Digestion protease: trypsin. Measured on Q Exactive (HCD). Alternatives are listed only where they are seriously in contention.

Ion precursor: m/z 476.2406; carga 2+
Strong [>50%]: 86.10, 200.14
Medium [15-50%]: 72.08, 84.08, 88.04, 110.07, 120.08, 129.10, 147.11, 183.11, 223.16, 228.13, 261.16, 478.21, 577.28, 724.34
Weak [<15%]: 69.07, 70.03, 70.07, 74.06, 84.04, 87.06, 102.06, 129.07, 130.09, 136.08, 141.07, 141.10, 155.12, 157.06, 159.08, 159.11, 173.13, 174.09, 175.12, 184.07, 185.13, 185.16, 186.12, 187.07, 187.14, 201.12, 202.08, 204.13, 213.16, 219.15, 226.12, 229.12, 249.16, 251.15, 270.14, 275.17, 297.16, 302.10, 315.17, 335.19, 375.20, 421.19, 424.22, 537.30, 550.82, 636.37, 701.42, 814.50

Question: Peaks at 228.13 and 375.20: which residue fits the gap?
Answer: A residue mass of 147.07, that of phenylalanine (F), matches the observed gap of 147.07.

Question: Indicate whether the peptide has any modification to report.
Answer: Modified: yes (carbamidomethylation on C6).

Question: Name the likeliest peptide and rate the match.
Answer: NIFVGC[Carbamidomethyl]GGK [secure, 99%]

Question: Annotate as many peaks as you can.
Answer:
y1 147.11
y2 204.13
y3 261.16
y4 421.19
y5 478.21
y6 577.28
y7 724.34
b2 228.13
b3 375.20
y1-H2O 129.10
y1-NH3 130.09
y2-H2O 186.12
a1 87.06
a2 200.14
imm V 72.08
imm K-NH3 84.08
imm L/I 86.10
imm F 120.08

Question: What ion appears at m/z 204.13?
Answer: The peak at m/z 204.13 is the ion y2, which here means the last 2 residues (GK), charge 1+.

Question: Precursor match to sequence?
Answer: The error is +2.4 ppm relative to the theoretical m/z of 476.2395.